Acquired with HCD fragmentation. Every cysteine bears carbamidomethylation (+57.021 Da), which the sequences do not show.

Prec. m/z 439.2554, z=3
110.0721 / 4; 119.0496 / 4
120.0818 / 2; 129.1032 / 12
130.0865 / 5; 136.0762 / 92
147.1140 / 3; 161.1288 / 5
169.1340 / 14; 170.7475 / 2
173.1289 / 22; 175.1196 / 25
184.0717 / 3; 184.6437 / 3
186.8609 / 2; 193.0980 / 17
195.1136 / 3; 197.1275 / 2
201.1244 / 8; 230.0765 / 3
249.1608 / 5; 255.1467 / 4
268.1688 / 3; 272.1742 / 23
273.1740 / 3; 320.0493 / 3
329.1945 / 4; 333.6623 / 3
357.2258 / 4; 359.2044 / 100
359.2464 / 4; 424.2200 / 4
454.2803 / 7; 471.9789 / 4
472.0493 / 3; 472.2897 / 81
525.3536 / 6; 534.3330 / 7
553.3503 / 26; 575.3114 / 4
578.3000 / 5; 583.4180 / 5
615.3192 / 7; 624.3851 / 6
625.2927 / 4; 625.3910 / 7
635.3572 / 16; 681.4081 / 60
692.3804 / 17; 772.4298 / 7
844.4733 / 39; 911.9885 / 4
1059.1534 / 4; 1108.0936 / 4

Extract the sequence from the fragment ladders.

Precursor m/z = 439.2554, charge = 3+, neutral mass = 1314.744 Da.

y-ion ladder, read starting at the C-terminus, from H2O plus a proton (19.018):
y1 175.1196: +156.1018 = R
y2 272.1742: +97.0546 = P
y3 359.2044: +87.0302 = S
y4 472.2897: +113.0853 = L/I
y5 635.3572: +163.0675 = Y
y6 692.3804: +57.0232 = G
Going from the last y ion to the whole peptide (MH+): 623.37 = an unresolved gap

b ladder, read from the N-terminal end, beginning with a proton (1.007):
b2 201.1244: +200.1171 = a gap consistent with L/I + S, or T + V
b3 357.2258: +156.1014 = R
b4 454.2803: +97.0545 = P
b5 553.3503: +99.0700 = V
b6 624.3851: +71.0348 = A
b7 681.4081: +57.0230 = G
b8 844.4733: +163.0652 = Y

That gives [gap 200.1171]RPVAGYLSPR; these steps do not settle the rest. Read L as L or I.

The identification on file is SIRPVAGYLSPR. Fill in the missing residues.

200.1171: SI, 200.116 by calculation
Total: 1314.741 Da calculated, 1314.744 Da from the precursor.

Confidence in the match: confident, 99%
Annotation: 175.1196 y1; 272.1742 y2; 359.2044 y3; 472.2897 y4; 635.3572 y5; 692.3804 y6; 201.1244 b2; 357.2258 b3; 454.2803 b4; 553.3503 b5; 624.3851 b6; 681.4081 b7; 844.4733 b8; 255.1467 y2-NH3; 268.1688 b5-H2O²⁺; 173.1289 a2; 525.3536 a5; 169.1340 PV-CO internal; 197.1275 PV internal; 136.0762 immonium Y